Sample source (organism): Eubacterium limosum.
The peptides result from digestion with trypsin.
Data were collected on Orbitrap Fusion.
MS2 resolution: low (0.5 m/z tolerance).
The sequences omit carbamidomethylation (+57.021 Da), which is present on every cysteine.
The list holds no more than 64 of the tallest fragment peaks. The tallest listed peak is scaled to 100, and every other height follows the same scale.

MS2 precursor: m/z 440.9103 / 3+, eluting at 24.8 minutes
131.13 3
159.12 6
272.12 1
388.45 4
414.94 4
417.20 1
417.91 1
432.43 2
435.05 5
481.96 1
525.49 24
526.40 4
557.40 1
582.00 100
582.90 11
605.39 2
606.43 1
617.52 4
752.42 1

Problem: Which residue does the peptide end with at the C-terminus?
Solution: K = lysine.

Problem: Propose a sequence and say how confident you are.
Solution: SAISEYIANKPK, probability 0.99

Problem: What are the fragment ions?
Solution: [(557.40, "y5"), (525.49, "y9++"), (582.00, "y10++"), (388.45, "y10+++"), (617.52, "y11++"), (159.12, "b2"), (131.13, "a2"), (435.05, "precursor-H2O+++")]

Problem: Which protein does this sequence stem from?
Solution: Coenzyme F420-0:L-glutamate ligase (PTZ04_19475, A0ABT5UTZ3), residues 336 to 347 (shared; other genes: 2).